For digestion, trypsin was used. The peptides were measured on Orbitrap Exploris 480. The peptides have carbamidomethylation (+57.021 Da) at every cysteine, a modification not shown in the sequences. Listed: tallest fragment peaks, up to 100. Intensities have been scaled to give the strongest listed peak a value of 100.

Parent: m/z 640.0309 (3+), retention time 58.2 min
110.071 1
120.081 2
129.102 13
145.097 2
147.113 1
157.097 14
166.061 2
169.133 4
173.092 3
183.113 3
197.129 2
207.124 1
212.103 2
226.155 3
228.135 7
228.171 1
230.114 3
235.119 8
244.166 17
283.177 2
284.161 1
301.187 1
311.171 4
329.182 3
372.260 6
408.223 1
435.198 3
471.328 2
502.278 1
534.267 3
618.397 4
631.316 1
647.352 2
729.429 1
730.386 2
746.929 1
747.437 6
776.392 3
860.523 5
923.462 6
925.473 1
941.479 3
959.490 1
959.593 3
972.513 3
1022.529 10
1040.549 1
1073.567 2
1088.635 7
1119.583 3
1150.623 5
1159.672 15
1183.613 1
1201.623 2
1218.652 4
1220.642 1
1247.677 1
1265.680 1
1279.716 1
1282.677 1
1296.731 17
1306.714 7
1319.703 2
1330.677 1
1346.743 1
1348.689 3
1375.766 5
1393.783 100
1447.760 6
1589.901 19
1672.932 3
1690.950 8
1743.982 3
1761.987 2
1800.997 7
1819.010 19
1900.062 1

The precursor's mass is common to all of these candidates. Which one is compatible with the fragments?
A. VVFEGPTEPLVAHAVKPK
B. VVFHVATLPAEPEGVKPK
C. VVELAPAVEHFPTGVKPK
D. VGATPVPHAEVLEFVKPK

Final answer: D, VGATPVPHAEVLEFVKPK.

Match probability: 99%
Fragment annotation: y12 1393.783, y14 1589.901, y17 1819.010, y2 244.166, y11 1296.731, y10 1159.672, b2 157.097, a2 129.102, y15 1690.950, int(PH) 235.119, y17-18 1800.997, b3 228.135, y9 1088.635, y6 747.437, b14 1447.760, y3 372.260, y12-18 1375.766, y7 860.523, int(PV-28) 169.133, y5 618.397, b4-18 311.171, y16-18 1743.982, y8 959.593, int(GAT) 230.114, b4 329.182, b10-18 941.479, y2-18 226.155, int(AT) 173.092, int(PHAEV) 534.267, int(PHAE) 435.198, y15-18 1672.932, int(PV) 197.129, int(PHAEVL) 647.352, int(GAT-18) 212.103, imm. F 120.081, y16 1761.987, int(AT-28) 145.097, y4 471.328, b13-18 1282.677, y5-17^2 301.187, int(PH-28) 207.124, y13^2 746.929, b5-18 408.223, int(PVPHA) 502.278, y6-18 729.429, int(VK) 228.171, y1 147.113, b10 959.490, int(PVPHAE) 631.316, imm. H 110.071, b11-18 1040.549